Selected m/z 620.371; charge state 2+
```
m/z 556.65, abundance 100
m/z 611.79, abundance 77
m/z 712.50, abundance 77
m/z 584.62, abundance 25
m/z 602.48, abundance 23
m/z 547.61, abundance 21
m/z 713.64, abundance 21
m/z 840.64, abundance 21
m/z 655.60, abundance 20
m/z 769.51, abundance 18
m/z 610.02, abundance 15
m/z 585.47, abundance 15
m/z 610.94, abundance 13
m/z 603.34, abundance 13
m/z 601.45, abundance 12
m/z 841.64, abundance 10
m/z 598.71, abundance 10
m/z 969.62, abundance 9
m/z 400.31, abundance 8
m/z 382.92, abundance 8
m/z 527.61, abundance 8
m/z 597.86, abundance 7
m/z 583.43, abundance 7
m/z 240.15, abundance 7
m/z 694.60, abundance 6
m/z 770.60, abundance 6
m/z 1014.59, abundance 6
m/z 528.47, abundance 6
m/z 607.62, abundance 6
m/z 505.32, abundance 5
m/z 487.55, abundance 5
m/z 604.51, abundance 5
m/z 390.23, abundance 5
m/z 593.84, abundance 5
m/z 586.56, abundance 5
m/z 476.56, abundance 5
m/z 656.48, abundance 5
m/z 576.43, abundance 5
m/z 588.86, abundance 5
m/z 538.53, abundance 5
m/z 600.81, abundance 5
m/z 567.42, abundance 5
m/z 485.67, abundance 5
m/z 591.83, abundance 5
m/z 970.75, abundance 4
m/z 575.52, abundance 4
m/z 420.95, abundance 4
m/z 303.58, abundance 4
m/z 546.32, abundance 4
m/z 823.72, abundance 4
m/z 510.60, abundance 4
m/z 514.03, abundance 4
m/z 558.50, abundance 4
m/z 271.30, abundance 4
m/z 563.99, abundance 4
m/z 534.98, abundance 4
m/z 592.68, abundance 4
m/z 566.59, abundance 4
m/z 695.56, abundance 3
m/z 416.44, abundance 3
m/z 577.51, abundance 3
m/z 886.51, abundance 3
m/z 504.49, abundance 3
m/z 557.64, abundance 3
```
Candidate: (cam)-GGVEKGPAALRK - 55%
Fragment assignments:
```
m/z 556.65, abundance 100, assignment none
m/z 611.79, abundance 77, assignment precursor-H2O++
m/z 712.50, abundance 77, assignment y7
m/z 584.62, abundance 25, assignment none
m/z 602.48, abundance 23, assignment none
m/z 547.61, abundance 21, assignment b11++
m/z 713.64, abundance 21, assignment y7 13C
m/z 840.64, abundance 21, assignment y8
m/z 655.60, abundance 20, assignment y6
m/z 769.51, abundance 18, assignment none
m/z 610.02, abundance 15, assignment none
m/z 585.47, abundance 15, assignment none
m/z 610.94, abundance 13, assignment none
m/z 603.34, abundance 13, assignment none
m/z 601.45, abundance 12, assignment none
m/z 841.64, abundance 10, assignment y8 13C
m/z 598.71, abundance 10, assignment none
m/z 969.62, abundance 9, assignment y9
m/z 400.31, abundance 8, assignment b4
m/z 382.92, abundance 8, assignment none
m/z 527.61, abundance 8, assignment none
m/z 597.86, abundance 7, assignment none
m/z 583.43, abundance 7, assignment none
m/z 240.15, abundance 7, assignment none
m/z 694.60, abundance 6, assignment none
m/z 770.60, abundance 6, assignment none
m/z 1014.59, abundance 6, assignment none
m/z 528.47, abundance 6, assignment none
m/z 607.62, abundance 6, assignment none
m/z 505.32, abundance 5, assignment none
m/z 487.55, abundance 5, assignment y4
m/z 604.51, abundance 5, assignment none
m/z 390.23, abundance 5, assignment none
m/z 593.84, abundance 5, assignment none
m/z 586.56, abundance 5, assignment none
m/z 476.56, abundance 5, assignment none
m/z 656.48, abundance 5, assignment y6 13C
m/z 576.43, abundance 5, assignment none
m/z 588.86, abundance 5, assignment none
m/z 538.53, abundance 5, assignment none
m/z 600.81, abundance 5, assignment none
m/z 567.42, abundance 5, assignment b6-H2O
m/z 485.67, abundance 5, assignment none
m/z 591.83, abundance 5, assignment none
m/z 970.75, abundance 4, assignment y9 13C
m/z 575.52, abundance 4, assignment none
m/z 420.95, abundance 4, assignment none
m/z 303.58, abundance 4, assignment none
m/z 546.32, abundance 4, assignment none
m/z 823.72, abundance 4, assignment none
m/z 510.60, abundance 4, assignment none
m/z 514.03, abundance 4, assignment none
m/z 558.50, abundance 4, assignment y5
m/z 271.30, abundance 4, assignment b3
m/z 563.99, abundance 4, assignment none
m/z 534.98, abundance 4, assignment none
m/z 592.68, abundance 4, assignment none
m/z 566.59, abundance 4, assignment none
m/z 695.56, abundance 3, assignment none
m/z 416.44, abundance 3, assignment y3
m/z 577.51, abundance 3, assignment none
m/z 886.51, abundance 3, assignment none
m/z 504.49, abundance 3, assignment none
m/z 557.64, abundance 3, assignment none
```

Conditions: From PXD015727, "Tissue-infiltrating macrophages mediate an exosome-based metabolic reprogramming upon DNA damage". Sample source (organism): Mus musculus. Sample details: run type: fraction series; material: bone marrow-derived macrophage conditioned medium; medium: serum-free medium; time: 24 hours culture; extract: SDS-PAGE gel slices, in-gel trypsin digest. Enzymatic digestion was performed using trypsin. Instrument = LTQ Orbitrap. Fragment tolerance: 0.5 m/z.